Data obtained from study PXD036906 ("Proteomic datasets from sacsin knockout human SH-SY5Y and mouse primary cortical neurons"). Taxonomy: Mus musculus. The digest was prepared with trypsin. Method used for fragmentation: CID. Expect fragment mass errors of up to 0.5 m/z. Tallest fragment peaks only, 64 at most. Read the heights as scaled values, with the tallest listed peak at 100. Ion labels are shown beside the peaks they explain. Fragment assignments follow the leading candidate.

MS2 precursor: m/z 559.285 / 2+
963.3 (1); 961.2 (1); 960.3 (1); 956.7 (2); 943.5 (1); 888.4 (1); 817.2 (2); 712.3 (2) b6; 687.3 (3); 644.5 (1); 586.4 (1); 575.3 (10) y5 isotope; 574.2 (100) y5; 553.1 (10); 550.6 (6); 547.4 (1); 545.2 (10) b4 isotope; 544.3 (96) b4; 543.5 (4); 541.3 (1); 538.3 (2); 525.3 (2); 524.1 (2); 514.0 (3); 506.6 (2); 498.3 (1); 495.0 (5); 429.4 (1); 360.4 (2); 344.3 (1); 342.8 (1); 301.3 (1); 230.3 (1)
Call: [+229.1629]-AGADPAC[+57.0215]AR [highly likely]
Species: Mus musculus